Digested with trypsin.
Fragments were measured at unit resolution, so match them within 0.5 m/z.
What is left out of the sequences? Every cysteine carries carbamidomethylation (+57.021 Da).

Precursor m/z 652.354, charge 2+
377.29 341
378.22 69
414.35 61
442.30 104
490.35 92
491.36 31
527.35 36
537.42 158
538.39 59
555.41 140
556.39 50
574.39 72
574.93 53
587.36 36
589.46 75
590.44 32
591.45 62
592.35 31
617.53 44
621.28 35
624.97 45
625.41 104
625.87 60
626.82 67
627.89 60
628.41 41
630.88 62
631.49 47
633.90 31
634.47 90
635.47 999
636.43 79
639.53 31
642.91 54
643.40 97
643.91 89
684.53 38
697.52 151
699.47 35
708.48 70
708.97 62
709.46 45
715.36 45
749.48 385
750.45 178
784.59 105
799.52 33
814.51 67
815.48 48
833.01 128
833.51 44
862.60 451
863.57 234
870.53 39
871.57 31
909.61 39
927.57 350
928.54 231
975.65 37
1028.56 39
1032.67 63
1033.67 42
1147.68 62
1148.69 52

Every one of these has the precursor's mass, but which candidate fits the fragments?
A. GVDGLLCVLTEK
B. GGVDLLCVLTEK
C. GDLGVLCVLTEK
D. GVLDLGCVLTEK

The peptide is GVDGLLCVLTEK (A). b and y ions matched: 15 for A, 12 for B, 11 for C and 11 for D.

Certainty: near certain
Interpreted peaks: 377.29 -> y3, 378.22 -> y3 isotope, 414.35 -> a5, 442.30 -> b5, 490.35 -> y4, 491.36 -> y4 isotope, 537.42 -> b6-H2O, 538.39 -> b6-H2O isotope, 555.41 -> b6, 556.39 -> b6 isotope, 574.39 -> y10(2+), 589.46 -> y5, 590.44 -> y5 isotope, 643.40 -> p-H2O(2+), 697.52 -> b7-H2O, 715.36 -> b7, 749.48 -> y6, 750.45 -> y6 isotope, 814.51 -> b8, 862.60 -> y7, 863.57 -> y7 isotope, 909.61 -> b9-H2O, 927.57 -> b9, 928.54 -> b9 isotope, 975.65 -> y8, 1028.56 -> b10, 1032.67 -> y9, 1033.67 -> y9 isotope, 1147.68 -> y10, 1148.69 -> y10 isotope